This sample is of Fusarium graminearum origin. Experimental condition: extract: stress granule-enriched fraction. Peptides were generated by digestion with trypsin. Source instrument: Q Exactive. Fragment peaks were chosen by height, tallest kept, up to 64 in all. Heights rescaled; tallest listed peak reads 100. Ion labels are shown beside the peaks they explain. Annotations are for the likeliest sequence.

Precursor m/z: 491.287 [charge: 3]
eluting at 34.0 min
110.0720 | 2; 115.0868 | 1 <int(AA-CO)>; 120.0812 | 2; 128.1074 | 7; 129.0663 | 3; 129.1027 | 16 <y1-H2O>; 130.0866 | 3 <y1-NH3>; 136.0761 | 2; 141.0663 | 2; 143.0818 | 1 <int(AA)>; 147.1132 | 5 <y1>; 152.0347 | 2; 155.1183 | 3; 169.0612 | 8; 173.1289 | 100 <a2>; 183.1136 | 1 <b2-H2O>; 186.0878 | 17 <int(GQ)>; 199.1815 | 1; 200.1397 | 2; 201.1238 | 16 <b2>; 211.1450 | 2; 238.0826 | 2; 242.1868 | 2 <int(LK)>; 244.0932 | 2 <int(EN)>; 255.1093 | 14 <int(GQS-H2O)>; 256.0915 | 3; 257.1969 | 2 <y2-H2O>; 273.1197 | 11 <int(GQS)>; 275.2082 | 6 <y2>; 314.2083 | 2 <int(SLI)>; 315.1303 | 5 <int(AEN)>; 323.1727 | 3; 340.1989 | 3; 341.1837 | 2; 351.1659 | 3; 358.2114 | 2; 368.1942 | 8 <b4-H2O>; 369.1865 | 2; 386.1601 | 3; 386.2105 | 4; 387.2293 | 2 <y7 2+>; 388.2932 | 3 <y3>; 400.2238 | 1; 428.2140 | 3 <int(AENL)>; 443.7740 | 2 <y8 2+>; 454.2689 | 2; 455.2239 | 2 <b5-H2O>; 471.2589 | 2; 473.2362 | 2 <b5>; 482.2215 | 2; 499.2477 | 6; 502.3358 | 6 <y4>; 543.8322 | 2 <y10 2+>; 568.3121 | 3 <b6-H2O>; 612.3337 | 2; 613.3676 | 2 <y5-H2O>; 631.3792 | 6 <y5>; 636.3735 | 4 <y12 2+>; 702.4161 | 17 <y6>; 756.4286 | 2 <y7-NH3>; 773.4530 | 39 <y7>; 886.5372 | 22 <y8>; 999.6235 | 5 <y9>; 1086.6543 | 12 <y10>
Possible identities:
#1 TVGQSLIAAENLKK (confidence 0.99)
Formula: C64H114N18O21
Theoretical neutral mass: 1470.8406 Da
Intensity explained: 81%